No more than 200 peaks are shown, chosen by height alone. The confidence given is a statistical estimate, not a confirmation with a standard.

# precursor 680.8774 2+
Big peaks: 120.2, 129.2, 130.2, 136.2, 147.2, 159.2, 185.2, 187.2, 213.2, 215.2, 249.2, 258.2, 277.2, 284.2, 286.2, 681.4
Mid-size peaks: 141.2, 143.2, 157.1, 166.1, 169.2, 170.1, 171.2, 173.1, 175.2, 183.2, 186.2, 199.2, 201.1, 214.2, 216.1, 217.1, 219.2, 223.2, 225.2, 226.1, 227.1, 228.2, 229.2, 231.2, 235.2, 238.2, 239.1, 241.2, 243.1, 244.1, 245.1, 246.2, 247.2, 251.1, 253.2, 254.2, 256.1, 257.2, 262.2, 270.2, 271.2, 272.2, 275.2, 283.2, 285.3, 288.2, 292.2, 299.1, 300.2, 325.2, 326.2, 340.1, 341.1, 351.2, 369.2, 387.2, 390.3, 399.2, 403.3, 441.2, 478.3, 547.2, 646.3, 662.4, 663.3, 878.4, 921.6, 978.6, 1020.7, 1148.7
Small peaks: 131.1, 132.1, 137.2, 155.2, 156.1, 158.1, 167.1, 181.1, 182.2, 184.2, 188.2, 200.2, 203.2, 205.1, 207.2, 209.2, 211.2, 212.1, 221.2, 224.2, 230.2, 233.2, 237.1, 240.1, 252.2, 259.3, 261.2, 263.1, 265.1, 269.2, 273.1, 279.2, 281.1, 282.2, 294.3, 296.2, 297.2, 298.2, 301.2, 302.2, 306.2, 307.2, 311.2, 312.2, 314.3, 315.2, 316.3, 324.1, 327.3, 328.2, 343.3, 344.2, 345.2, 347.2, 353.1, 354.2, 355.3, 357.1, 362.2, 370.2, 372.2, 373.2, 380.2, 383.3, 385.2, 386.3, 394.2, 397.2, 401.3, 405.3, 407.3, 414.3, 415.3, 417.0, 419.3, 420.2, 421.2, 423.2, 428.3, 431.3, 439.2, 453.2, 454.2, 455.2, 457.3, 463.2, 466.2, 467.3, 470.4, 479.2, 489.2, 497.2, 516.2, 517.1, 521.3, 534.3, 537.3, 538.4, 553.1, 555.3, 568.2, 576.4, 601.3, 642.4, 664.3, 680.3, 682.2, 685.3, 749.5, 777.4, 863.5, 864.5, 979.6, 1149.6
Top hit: VIAVDNSPSALFK (confidence 0.99)
Calculated monoisotopic mass: 1359.7398 Da; Precursor error: +0.3 ppm; Explained intensity: 16%; From protein: DE-cadherin isoform X1 (LOC410585, A0A7M7LRC9)
Fragment assignments:
| m/z | ion |
|---|---|
| 147.2 | y1 |
| 294.3 | y2 |
| 407.3 | y3 |
| 478.3 | y4 |
| 662.4 | y6 |
| 749.5 | y7 |
| 863.5 | y8 |
| 978.6 | y9 |
| 1148.7 | y11 |
| 213.2 | b2 |
| 284.2 | b3 |
| 383.3 | b4 |
| 129.2 | y1-H2O |
| 185.2 | a2 |
| 256.1 | a3 |
| 355.3 | a4 |
| 470.4 | a5 |
| 120.2 | immonium F |
| 979.6 | y9 M+1 |

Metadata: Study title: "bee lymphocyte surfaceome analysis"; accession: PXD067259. Sample: Apis mellifera. Proteins were digested with trypsin. Fragment spectra were generated by HCD and measured on Orbitrap Exploris 240. Expect fragment mass errors of up to 0.5 m/z.